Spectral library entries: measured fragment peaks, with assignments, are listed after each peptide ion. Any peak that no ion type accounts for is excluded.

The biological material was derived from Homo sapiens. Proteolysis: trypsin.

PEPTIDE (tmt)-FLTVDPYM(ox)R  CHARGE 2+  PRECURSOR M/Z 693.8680
112.087(1.6) = immonium R-NH3;120.080(1.2) = immonium F;136.076(3.6) = immonium Y;157.108(1.1) = y(1)-H2O+;158.092(4.1) = y(1)-NH3+;
175.119(22.4) = y(1)+;230.170(29.2) = intact tag;258.156(1.3) = y(2)-CH4SO+;349.243(9.9) = a(1)+;377.239(17.4) = b(1)+;
462.329(2.2) = a(2)+;490.322(13.6) = b(2)+;518.272(100.0) = y(4)-CH4SO+;573.360(2.1) = b(3)-H2O+;582.268(9.7) = y(4)+;
591.370(16.5) = b(3)+;661.871(6.2) = precursor-CH4SO++;662.445(3.6) = a(4)+;685.352(1.0) = precursor-NH3++;690.436(6.8) = b(4)+;
777.475(1.4) = a(5)+;805.465(49.9) = b(5)+;833.415(1.6) = y(7)-CH4SO+
P(correct): 0.95

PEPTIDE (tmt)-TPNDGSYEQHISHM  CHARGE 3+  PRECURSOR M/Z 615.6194
101.071(4.1) = immonium Q;102.056(8.9) = immonium E;104.053(10.7) = immonium M;110.072(100.0) = immonium H;136.076(82.6) = immonium Y;
150.058(12.3) = y(1)+;212.102(3.9) = PN internal;223.156(3.9) = HI-CO internal;225.098(23.0) = SH internal;230.170(22.5) = intact tag;
251.152(4.1) = HI internal;287.118(16.1) = y(2)+;293.115(3.9) = YE internal;303.223(12.4) = a(1)+;331.218(60.1) = b(1)+;
374.150(16.8) = y(3)+;377.156(2.7) = EQH-H2O internal;379.210(2.4) = QHI internal;395.168(9.4) = EQH internal;487.232(5.0) = y(4)+;
542.315(15.7) = b(3)+;624.291(4.2) = y(5)+;657.342(24.4) = b(4)+;714.360(15.5) = b(5)+;773.397(14.4) = a(6)+;
783.386(16.5) = b(6)-H2O+;801.396(25.0) = b(6)+;1093.503(3.9) = b(8)+;1221.571(8.1) = b(9)+
P(correct): 0.99

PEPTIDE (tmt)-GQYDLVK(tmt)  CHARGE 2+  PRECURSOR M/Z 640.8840
136.076(2.9) = immonium Y;230.170(100.0) = intact tag;259.197(4.7) = a(1)+;287.192(11.9) = b(1)+;359.247(2.1) = y(1)-NH3+;
376.276(68.2) = y(1)+;387.256(10.5) = a(2)+;415.250(16.0) = b(2)+;475.345(14.7) = y(2)+;550.320(7.6) = a(3)+;
578.315(7.9) = b(3)+;588.429(31.9) = y(3)+;676.318(1.7) = b(4)-NH3+;693.341(66.6) = b(4)+;703.455(9.7) = y(4)+;
806.426(27.2) = b(5)+;866.519(7.5) = y(5)+;877.495(5.0) = a(6)+;905.493(19.3) = b(6)+;977.549(1.7) = y(6)-NH3+;
994.581(2.0) = y(6)+
P(correct): 0.99

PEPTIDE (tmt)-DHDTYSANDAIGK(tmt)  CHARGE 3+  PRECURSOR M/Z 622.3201
110.071(10.0) = immonium H;136.076(19.4) = immonium Y;230.077(6.1) = ND internal;230.170(26.4) = intact tag;345.197(5.1) = b(1)+;
376.279(5.3) = y(1)+;433.298(100.0) = y(2)+;465.714(6.1) = b(6)-H2O++;482.258(9.2) = b(2)+;546.383(32.5) = y(3)+;
597.283(32.0) = b(3)+;617.419(11.2) = y(4)+;698.333(11.1) = b(4)+;930.419(5.6) = b(6)-H2O+
P(correct): 0.99

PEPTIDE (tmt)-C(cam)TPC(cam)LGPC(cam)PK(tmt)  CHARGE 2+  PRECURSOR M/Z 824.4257
230.170(76.9) = intact tag;390.200(35.4) = b(1)+;463.253(30.2) = a(2)+;473.328(100.0) = y(2)+;491.248(24.8) = b(2)+;
787.435(21.5) = y(5)+;918.429(20.7) = b(6)+;1157.604(17.8) = y(8)+
P(correct): 0.99